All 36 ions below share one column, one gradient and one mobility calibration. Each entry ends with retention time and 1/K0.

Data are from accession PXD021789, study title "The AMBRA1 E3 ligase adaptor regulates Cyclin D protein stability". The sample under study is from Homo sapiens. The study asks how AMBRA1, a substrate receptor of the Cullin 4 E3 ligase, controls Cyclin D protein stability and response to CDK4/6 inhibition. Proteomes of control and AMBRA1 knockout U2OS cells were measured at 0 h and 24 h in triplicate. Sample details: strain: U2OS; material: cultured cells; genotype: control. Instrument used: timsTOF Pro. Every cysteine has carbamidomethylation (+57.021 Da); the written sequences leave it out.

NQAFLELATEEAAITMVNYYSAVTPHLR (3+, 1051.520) RT 43.0 min; 1/K0 = 1.251
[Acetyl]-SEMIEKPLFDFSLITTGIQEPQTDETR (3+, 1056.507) RT 40.8 min; 1/K0 = 1.259
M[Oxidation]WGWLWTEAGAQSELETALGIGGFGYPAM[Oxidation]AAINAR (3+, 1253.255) RT 42.2 min; 1/K0 = 1.213
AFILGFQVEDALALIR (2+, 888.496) RT 40.9 min; 1/K0 = 1.147
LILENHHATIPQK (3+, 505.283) RT 11.1 min; 1/K0 = 0.876
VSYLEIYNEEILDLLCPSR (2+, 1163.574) RT 39.9 min; 1/K0 = 1.259
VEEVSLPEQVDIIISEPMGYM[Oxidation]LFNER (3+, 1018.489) RT 37.4 min; 1/K0 = 1.052
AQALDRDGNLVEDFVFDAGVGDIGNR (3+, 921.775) RT 32.2 min; 1/K0 = 1.020
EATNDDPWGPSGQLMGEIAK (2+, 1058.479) RT 25.2 min; 1/K0 = 1.190
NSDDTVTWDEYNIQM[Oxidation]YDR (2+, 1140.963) RT 21.8 min; 1/K0 = 1.209
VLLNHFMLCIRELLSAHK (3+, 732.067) RT 40.7 min; 1/K0 = 0.983
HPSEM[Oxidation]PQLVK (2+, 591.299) RT 6.5 min; 1/K0 = 0.904
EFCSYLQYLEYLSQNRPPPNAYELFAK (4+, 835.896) RT 37.4 min; 1/K0 = 0.974
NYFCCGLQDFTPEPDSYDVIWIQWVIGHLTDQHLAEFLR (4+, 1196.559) RT 46.9 min; 1/K0 = 1.199
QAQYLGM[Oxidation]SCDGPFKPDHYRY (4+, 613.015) RT 17.3 min; 1/K0 = 0.882
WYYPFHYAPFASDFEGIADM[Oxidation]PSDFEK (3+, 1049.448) RT 33.7 min; 1/K0 = 1.073
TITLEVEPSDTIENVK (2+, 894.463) RT 21.9 min; 1/K0 = 1.150
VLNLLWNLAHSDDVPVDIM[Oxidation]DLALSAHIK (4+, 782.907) RT 38.9 min; 1/K0 = 1.011
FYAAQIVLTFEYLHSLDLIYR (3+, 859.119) RT 42.7 min; 1/K0 = 1.009
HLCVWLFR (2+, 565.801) RT 10.2 min; 1/K0 = 0.905
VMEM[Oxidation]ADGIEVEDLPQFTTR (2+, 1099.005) RT 25.2 min; 1/K0 = 1.225
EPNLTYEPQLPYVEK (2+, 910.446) RT 23.1 min; 1/K0 = 1.142
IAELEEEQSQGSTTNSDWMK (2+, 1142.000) RT 17.9 min; 1/K0 = 1.224
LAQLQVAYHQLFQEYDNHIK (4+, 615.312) RT 26.3 min; 1/K0 = 0.872
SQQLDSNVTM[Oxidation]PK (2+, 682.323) RT 7.9 min; 1/K0 = 1.010
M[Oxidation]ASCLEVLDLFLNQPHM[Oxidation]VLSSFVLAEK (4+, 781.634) RT 41.5 min; 1/K0 = 1.016
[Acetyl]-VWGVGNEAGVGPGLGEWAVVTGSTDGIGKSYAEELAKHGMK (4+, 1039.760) RT 28.6 min; 1/K0 = 1.203
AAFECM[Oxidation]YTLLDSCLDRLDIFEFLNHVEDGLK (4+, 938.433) RT 42.3 min; 1/K0 = 1.092
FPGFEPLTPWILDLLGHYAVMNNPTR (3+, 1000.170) RT 46.6 min; 1/K0 = 1.189
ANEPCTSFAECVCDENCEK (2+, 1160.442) RT 15.9 min; 1/K0 = 1.228
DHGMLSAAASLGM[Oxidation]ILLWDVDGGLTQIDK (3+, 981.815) RT 45.5 min; 1/K0 = 1.047
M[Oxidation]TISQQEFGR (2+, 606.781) RT 10.1 min; 1/K0 = 0.901
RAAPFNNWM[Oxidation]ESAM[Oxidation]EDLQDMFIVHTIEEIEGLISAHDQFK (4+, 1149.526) RT 46.8 min; 1/K0 = 1.254
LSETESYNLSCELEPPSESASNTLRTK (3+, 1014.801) RT 32.6 min; 1/K0 = 1.029
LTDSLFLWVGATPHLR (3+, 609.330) RT 31.1 min; 1/K0 = 0.938
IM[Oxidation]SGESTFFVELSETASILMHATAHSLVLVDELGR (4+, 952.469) RT 47.0 min; 1/K0 = 1.117